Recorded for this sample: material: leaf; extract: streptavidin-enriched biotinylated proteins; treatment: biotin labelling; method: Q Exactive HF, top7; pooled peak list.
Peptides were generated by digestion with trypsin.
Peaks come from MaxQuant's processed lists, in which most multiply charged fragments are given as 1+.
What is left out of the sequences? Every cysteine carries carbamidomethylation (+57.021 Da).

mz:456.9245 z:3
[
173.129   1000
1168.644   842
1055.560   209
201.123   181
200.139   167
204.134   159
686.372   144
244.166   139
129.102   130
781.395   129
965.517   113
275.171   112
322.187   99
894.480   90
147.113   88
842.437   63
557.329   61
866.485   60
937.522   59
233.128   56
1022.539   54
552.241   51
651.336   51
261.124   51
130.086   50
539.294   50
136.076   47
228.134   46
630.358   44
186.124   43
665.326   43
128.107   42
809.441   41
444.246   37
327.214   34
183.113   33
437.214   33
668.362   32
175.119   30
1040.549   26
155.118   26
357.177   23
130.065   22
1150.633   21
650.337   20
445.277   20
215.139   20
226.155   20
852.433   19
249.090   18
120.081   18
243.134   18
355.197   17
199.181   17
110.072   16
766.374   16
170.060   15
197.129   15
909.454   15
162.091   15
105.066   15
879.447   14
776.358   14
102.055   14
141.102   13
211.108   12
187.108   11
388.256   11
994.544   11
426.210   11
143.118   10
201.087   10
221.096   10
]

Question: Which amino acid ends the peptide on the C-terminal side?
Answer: Lysine [K].

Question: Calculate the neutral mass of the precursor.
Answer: Subtract 1.00728 from the m/z and multiply the result by 3: 1367.752 Da.

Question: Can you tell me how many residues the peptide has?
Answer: 15 residues.

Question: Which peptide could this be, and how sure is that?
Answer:
* SILGRPDGGAGLAGK (prob. 99%)

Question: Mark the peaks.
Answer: {"y(1)": 147.113, "y(2)": 204.134, "y(3)": 275.171, "y(4)": 388.256, "y(5)": 445.277, "y(8)": 630.358, "y(10)": 842.437, "y(12)": 1055.560, "y(13)": 1168.644, "b(2)": 201.123, "y(1)-H2O": 129.102, "y(1)-NH3": 130.086, "y(2)-H2O": 186.124, "y(2)-NH3": 187.108, "y(13)-H2O": 1150.633, "b(2)-H2O": 183.113, "b(12)-NH3 2+": 539.294, "a(2)": 173.129, "internal LGR": 327.214, "internal GRPD": 426.210}